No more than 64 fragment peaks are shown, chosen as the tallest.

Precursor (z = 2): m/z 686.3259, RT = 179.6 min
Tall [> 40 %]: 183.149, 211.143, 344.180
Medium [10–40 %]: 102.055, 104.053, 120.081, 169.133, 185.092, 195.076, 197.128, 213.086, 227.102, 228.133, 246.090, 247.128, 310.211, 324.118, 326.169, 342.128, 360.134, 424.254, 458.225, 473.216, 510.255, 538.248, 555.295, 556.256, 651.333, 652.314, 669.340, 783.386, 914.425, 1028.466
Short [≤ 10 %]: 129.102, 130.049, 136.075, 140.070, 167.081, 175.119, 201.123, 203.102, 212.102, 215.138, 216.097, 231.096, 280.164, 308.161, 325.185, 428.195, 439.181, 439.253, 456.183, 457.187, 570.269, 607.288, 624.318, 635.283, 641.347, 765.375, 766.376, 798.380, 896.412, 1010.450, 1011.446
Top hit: ETEPVLNMNPLD
Conf.: very strong, 99%
Modifications: none; Molecular formula: C58H94N14O22S; Monoisotopic mass: 1370.6388 Da; Precursor error: -1.1 ppm; Intensity explained: 80%; Order not fixed by the main ion series: E1-T2, L11-D12
Ions assigned: {"y2": 247.13, "y3": 344.18, "y4": 458.23, "b2": 231.10, "b3": 360.13, "b4": 457.19, "b5": 556.26, "b6": 669.34, "b7": 783.39, "b8": 914.43, "b9": 1028.47, "y3-H2O": 326.17, "y7-H2O": 798.38, "b2-H2O": 213.09, "b3-H2O": 342.13, "b4-H2O": 439.18, "b5-H2O": 538.25, "b6-H2O": 651.33, "b7-H2O": 765.38, "b8-H2O": 896.41, "b9-H2O": 1010.45, "b9-NH3": 1011.45, "a1": 102.06, "a2": 203.10, "a6": 641.35, "internal PV-CO": 169.13, "internal PL-CO": 183.15, "internal PV": 197.13, "internal PL": 211.14, "internal NP": 212.10, "internal EP": 227.10, "internal LN": 228.13, "internal NM": 246.09, "internal PVL": 310.21, "internal NPL": 325.19, "internal PVLN": 424.25, "internal EPVL": 439.25, "internal LNMN": 473.22, "internal PVLNM": 555.30, "immonium M": 104.05}

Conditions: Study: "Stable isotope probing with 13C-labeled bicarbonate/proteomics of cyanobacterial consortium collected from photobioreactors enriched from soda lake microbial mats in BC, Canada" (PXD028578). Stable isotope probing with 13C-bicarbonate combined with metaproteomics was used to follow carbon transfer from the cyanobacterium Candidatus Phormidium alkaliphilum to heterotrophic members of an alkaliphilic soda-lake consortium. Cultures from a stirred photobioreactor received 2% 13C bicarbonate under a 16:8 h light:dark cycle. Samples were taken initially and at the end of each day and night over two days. Sample details: organism: cyanobacterial consortium (Candidatus Phormidium alkaliphilum with heterotrophic bacteria); material: cell pellet; treatment: 13C-bicarbonate (2% 13C); setting: stirred photobioreactor, 16:8 h light:dark. Proteins were proteolysed with trypsin. Which instrument and fragmentation? Q Exactive and HCD.